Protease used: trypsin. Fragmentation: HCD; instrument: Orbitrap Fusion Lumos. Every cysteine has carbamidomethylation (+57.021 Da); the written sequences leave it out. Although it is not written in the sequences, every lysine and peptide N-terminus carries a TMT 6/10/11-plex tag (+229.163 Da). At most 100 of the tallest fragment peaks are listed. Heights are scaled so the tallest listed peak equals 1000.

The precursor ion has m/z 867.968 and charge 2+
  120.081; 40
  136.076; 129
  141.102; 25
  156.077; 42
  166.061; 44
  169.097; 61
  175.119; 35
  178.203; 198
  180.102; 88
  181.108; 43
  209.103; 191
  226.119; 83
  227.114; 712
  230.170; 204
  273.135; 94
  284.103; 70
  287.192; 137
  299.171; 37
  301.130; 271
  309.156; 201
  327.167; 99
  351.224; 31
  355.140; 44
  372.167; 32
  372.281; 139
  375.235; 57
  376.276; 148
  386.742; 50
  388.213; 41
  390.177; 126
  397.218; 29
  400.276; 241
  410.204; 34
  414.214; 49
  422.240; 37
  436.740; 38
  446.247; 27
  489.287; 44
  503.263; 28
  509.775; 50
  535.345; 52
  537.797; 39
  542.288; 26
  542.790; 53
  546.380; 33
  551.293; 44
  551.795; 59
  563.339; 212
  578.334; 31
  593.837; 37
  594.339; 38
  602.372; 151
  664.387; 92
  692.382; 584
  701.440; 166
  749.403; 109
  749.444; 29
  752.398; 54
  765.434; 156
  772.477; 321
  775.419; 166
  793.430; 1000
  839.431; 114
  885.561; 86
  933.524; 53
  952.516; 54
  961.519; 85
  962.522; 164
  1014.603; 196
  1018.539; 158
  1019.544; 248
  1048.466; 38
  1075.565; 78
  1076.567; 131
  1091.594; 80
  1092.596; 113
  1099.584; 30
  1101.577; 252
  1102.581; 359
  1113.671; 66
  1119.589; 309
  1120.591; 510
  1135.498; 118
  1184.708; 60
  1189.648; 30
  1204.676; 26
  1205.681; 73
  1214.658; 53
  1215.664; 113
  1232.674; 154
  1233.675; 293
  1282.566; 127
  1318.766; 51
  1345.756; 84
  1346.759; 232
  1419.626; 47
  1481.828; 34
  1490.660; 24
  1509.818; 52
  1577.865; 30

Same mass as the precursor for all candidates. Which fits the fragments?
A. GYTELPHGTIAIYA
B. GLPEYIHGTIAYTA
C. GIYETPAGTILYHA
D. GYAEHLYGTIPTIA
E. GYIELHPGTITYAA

Final answer: C, GIYETPAGTILYHA.

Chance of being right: 99%
Annotated peaks: immonium Y at 136.076; y2-H2O at 209.103; PAG internal at 226.119; y2 at 227.114; whole tag at 230.170; b1 at 287.192; TPAG internal at 327.167; y3-H2O at 372.167; a2 at 372.281; y3 at 390.177; b2 at 400.276; LYH internal at 414.214; y4 at 503.263; a3 at 535.345; b3 at 563.339; a4 at 664.387; b4 at 692.382; a5 at 765.434; b5-H2O at 775.419; b5 at 793.430; a7 at 933.524; b7 at 961.519; b8 at 1018.539; a9 at 1091.594; b9-H2O at 1101.577; b9 at 1119.589; a10 at 1204.676; b10-H2O at 1214.658; b10 at 1232.674; b11 at 1345.756